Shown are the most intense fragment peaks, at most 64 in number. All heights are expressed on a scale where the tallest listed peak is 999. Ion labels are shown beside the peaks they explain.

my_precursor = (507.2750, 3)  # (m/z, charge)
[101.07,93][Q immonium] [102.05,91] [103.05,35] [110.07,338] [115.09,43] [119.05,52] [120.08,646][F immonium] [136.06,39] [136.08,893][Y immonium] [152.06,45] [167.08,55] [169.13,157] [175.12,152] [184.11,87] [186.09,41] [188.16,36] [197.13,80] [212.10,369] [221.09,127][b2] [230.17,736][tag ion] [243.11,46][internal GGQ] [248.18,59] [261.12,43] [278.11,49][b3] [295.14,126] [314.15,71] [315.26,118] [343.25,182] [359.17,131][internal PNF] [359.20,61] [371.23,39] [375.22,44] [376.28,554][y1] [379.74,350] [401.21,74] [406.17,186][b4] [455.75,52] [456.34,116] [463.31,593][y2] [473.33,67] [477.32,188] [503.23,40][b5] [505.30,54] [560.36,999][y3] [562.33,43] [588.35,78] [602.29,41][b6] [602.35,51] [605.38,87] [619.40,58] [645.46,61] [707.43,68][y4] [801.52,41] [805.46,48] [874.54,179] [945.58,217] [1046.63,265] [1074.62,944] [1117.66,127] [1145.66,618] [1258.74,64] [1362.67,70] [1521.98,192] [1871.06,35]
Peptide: YGGQPVPNFPSK[+229.1629], probability 99%
Modified residues: a TMT 6/10/11-plex tag on K12
Elemental formula: C68[13C]4H107N16[15N]O19
Theoretical neutral mass: 1518.8034 Da
Precursor error: -0.1 ppm
Explained intensity: 45%
Backbone bonds with an ion: 9 of 11
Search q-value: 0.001
Protein's organism: Homo sapiens
Measured neutral mass: 1518.803 Da
Residues the ladder does not order: Y1-G2, P7-N8

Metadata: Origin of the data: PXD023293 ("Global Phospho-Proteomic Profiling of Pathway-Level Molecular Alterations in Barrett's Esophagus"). Species sampled: Homo sapiens. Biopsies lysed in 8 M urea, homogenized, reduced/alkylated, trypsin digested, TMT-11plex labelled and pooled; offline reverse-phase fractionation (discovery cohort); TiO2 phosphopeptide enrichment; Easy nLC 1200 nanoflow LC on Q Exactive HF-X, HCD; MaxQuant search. The sample: material: esophageal biopsy; multiplexed: Barrett's esophagus, paired adjacent normal and non-Barrett's control biopsies. Peptides were generated by digestion with trypsin. Mass spectrometer used: Q Exactive HF-X. Fragment m/z values are singly charged equivalents where a charge could be assigned, and as recorded otherwise.